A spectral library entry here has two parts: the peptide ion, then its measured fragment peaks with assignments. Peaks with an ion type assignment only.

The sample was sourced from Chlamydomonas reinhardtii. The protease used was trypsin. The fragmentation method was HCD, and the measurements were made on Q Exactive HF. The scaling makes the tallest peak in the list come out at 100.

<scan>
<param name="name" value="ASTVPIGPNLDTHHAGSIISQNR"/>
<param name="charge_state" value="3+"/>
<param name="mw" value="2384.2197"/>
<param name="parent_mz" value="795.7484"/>
<m_z>110.072 175.119 183.149 211.144 242.113 260.124 268.165 341.182 359.191 874.474 880.434 900.444 908.955 945.507 965.487 1005.494 1014.026 1082.550 1219.616 1435.688</m_z>
<RelativeIntensity>21 23 36 11 100 26 15 35 8 18 20 9 60 30 17 15 84 20 11 10</RelativeIntensity>
<ann>"immonium H" "y1" "internal PI-CO" "internal PI" "b3-H2O" "b3" "internal PIG" "b4-H2O" "b4" "y8" "y16(2+)" "y17-NH3(2+)" "y17(2+)" "y9" "y18(2+)" "y19-NH3(2+)" "y19(2+)" "y10" "y11" "y13"</ann>
</scan>
How sure: firm, 99%

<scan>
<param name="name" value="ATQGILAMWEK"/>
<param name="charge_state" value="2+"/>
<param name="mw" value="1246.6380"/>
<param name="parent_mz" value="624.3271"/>
<m_z>101.071 104.053 129.102 130.086 145.097 147.113 155.082 159.092 171.113 173.092 185.128 186.087 212.103 230.113 258.144 276.155 283.143 284.196 287.135 299.171 316.129 316.168 318.128 355.233 358.172 462.235 529.279 593.275 664.312 777.396 890.482 947.503 1058.538</m_z>
<RelativeIntensity>100 43 40 30 53 51 64 64 14 39 12 28 21 21 31 34 62 16 14 25 17 11 12 17 36 79 39 47 76 75 17 66 18</RelativeIntensity>
<ann>"immonium Q" "immonium M" "y1-H2O" "y1-NH3" "a2" "y1" "b2-H2O" "immonium W" "internal GI" "b2" "internal LA" "internal QG" "internal TQ-H2O" "internal TQ" "y2-H2O" "y2" "b3-H2O" "internal GIL" "internal TQG" "internal QGI" "internal WE" "internal LAM" "internal MW" "internal GILA" "b4" "y3" "y9-H2O(2+)" "y4" "y5" "y6" "y7" "y8" "y9-NH3"</ann>
</scan>
How sure: firm, 99%

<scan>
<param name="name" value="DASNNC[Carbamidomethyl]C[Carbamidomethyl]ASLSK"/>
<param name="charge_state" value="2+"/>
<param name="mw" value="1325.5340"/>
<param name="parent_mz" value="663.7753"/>
<m_z>129.102 130.087 147.113 159.077 187.072 216.135 234.145 256.094 316.126 347.230 387.165 413.186 434.262 505.298 647.315 825.357 939.403 1140.466</m_z>
<RelativeIntensity>56 18 65 94 70 18 100 16 12 32 12 11 54 33 68 35 25 11</RelativeIntensity>
<ann>"y1-H2O" "y1-NH3" "y1" "a2" "b2" "y2-H2O" "y2" "b3-H2O" "internal SNN" "y3" "internal ASNN" "y7(2+)" "y4" "y5" "y6-H2O" "y7" "y8" "y10"</ann>
</scan>
How sure: firm, 99%

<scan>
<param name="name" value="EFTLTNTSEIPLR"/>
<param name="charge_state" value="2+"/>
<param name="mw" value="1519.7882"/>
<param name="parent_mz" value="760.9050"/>
<m_z>102.056 120.081 175.119 187.144 197.128 215.139 216.098 249.123 259.108 277.118 298.176 316.187 317.145 360.155 368.229 378.166 385.256 473.239 498.340 507.271 574.289 627.384 714.415 815.463 911.497 912.484 929.505 1012.542 1013.529 1030.552 1125.624 1143.637 1244.686</m_z>
<RelativeIntensity>6 19 36 33 8 29 12 75 24 35 9 6 5 63 17 31 100 10 35 5 13 12 39 33 6 14 64 8 19 98 5 30 26</RelativeIntensity>
<ann>"a1" "immonium F" "y1" "internal TL-CO" "internal TL-H2O" "internal TL" "internal TN" "a2" "b2-H2O" "b2" "internal TLT-H2O" "internal TLT" "internal TNT" "b3-H2O" "y3-NH3" "b3" "y3" "b4-H2O" "y4" "y9-NH3(2+)" "b5-H2O" "y5" "y6" "y7" "y8-H2O" "y8-NH3" "y8" "y9-H2O" "y9-NH3" "y9" "y10-H2O" "y10" "y11"</ann>
</scan>
How sure: firm, 99%